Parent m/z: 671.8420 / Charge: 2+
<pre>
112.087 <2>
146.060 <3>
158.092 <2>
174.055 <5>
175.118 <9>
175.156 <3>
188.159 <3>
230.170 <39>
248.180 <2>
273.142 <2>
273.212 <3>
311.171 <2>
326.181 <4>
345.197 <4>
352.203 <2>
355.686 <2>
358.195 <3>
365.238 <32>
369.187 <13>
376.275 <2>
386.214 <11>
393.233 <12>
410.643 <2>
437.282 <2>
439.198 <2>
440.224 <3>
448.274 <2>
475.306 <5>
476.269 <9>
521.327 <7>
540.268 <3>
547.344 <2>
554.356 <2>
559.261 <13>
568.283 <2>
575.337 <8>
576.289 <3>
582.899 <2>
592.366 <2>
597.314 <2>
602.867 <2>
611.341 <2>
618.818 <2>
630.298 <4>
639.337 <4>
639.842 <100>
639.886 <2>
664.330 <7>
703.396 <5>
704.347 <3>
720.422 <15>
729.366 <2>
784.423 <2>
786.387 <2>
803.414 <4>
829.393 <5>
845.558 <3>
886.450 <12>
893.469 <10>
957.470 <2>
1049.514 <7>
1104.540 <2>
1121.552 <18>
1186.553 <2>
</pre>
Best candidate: [TMT6plex]-YM[Oxidation]VQW[Trp->Kynurenin]PGGR [90%]
Mods: a TMT 6/10/11-plex tag on the N-terminus, oxidation on M2 and oxidation to kynurenine on W5
Chemical formula: C57[13C]4H92N15[15N]O16S
Theoretical neutral mass: 1341.6702 Da
Explained intensity: 68%
Cleavages seen: 6 of 8
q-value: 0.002
Protein: Constitutive coactivator of PPAR-gamma-like protein 2 (Fam120c, Q8C3F2)
Assigned peaks:
<pre>
112.087 <2> <R-NH3 immonium>
146.060 <3> <?>
158.092 <2> <y1-NH3>
174.055 <5> <?>
175.118 <9> <y1>
175.156 <3> <?>
188.159 <3> <?>
230.170 <39> <cleaved tag>
248.180 <2> <?>
273.142 <2> <?>
273.212 <3> <?>
311.171 <2> <?>
326.181 <4> <?>
345.197 <4> <?>
352.203 <2> <?>
355.686 <2> <?>
358.195 <3> <?>
365.238 <32> <a1>
369.187 <13> <y4-NH3>
376.275 <2> <?>
386.214 <11> <y4>
393.233 <12> <b1>
410.643 <2> <?>
437.282 <2> <?>
439.198 <2> <?>
440.224 <3> <?>
448.274 <2> <?>
475.306 <5> <?>
476.269 <9> <b2-CH4SO>
521.327 <7> <?>
540.268 <3> <b2>
547.344 <2> <?>
554.356 <2> <?>
559.261 <13> <y5-NH3>
568.283 <2> <?>
575.337 <8> <b3-CH4SO>
576.289 <3> <y5>
582.899 <2> <?>
592.366 <2> <?>
597.314 <2> <?>
602.867 <2> <?>
611.341 <2> <a3>
618.818 <2> <?>
630.298 <4> <?>
639.337 <4> <b3>
639.842 <100> <precursor-CH4SO++>
639.886 <2> <?>
664.330 <7> <?>
703.396 <5> <b4-CH4SO>
704.347 <3> <y6>
720.422 <15> <?>
729.366 <2> <?>
784.423 <2> <?>
786.387 <2> <y7-NH3>
803.414 <4> <y7>
829.393 <5> <?>
845.558 <3> <?>
886.450 <12> <y8-CH4SO>
893.469 <10> <b5-CH4SO>
957.470 <2> <b5>
1049.514 <7> <?>
1104.540 <2> <?>
1121.552 <18> <?>
1186.553 <2> <?>
</pre>

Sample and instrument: The specimen is from Mus musculus. The sample: strain: C57BL/6J; genotype: wild type. Digestion: trypsin. Mass spectrometer: Orbitrap Fusion Lumos.